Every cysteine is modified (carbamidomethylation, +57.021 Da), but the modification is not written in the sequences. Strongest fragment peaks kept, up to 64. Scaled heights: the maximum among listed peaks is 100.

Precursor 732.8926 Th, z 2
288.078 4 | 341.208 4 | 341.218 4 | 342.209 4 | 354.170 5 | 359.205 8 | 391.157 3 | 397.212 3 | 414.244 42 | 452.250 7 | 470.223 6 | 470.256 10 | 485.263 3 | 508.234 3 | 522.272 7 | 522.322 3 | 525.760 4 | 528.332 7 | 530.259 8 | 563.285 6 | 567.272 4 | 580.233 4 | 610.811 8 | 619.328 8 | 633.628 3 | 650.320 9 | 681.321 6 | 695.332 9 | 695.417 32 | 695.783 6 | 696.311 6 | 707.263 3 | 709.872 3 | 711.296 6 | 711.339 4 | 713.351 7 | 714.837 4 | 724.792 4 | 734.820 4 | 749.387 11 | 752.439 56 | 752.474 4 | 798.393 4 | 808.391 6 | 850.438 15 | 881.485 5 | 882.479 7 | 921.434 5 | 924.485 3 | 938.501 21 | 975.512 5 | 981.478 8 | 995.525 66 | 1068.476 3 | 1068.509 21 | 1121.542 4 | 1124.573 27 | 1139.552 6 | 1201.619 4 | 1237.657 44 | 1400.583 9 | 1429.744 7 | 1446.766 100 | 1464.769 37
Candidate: QVLEGGEGPALPAAR - 0.99
Mods: none | Error: -1.8 ppm | Bond coverage: 8 of 14 | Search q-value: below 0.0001 | Neutral mass: 1463.771 Da
Peaks accounted for: y4+ (414.244), y7+ (695.417), y8+ (752.439), y9+ (881.485), y10+ (938.501), y11+ (995.525), y12+ (1124.573), y13+ (1237.657), y13++ (619.328), b3+ (341.218), b4+ (470.256), b7+ (713.351), y4-NH3+ (397.212), y13-NH3++ (610.811), b4-H2O+ (452.250), b6-NH3+ (567.272), b7-H2O+ (695.332), b7-NH3+ (696.311), b10-NH3+ (921.434), b13-H2O+ (1201.619), prec+ (1464.769)

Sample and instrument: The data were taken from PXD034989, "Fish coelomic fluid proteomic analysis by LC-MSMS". Proteins were cut into peptides with trypsin. The mass spectrometer used for acquisition was timsTOF Pro.